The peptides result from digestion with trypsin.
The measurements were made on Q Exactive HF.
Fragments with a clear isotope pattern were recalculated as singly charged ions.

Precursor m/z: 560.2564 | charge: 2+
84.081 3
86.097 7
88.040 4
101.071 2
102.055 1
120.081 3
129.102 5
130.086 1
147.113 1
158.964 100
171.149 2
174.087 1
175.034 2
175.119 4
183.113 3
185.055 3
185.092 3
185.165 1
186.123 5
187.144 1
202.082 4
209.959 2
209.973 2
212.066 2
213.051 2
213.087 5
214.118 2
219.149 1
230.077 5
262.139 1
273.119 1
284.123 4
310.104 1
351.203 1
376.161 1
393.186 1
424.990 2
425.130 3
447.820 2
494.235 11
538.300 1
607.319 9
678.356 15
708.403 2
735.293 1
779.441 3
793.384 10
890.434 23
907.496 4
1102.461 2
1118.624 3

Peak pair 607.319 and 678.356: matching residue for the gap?
The gap amounts to 71.037; the matching residue is alanine (A) at residue mass 71.037.

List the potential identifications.
DNPDAITW[Dioxidation]R (fairly confident, 90%)

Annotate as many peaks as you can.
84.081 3 ?
86.097 7 immonium L/I
88.040 4 a1
101.071 2 ?
102.055 1 ?
120.081 3 ?
129.102 5 ?
130.086 1 ?
147.113 1 ?
158.964 100 ?
171.149 2 ?
174.087 1 ?
175.034 2 ?
175.119 4 y1
183.113 3 ?
185.055 3 ?
185.092 3 ?
185.165 1 ?
186.123 5 ?
187.144 1 ?
202.082 4 a2
209.959 2 ?
209.973 2 ?
212.066 2 b2-H2O
213.051 2 b2-NH3
213.087 5 ?
214.118 2 ?
219.149 1 ?
230.077 5 b2
262.139 1 ?
273.119 1 ?
284.123 4 int. PDA
310.104 1 b3-NH3
351.203 1 ?
376.161 1 y2-NH3
393.186 1 y2
424.990 2 ?
425.130 3 b4-NH3
447.820 2 ?
494.235 11 y3
538.300 1 ?
607.319 9 y4
678.356 15 y5
708.403 2 ?
735.293 1 ?
779.441 3 ?
793.384 10 y6
890.434 23 y7
907.496 4 ?
1102.461 2 ?
1118.624 3 ?

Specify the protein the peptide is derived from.
Late embryogenesis abundant protein LEA-2 subgroup domain-containing protein (NVIE_013120, A0A060HQV1), residues 135 to 143.

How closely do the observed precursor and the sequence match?
The m/z should be 560.2569 in theory, so the error is -0.9 ppm.

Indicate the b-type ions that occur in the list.
b2.

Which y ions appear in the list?
y1, y2, y3, y4, y5, y6 and y7.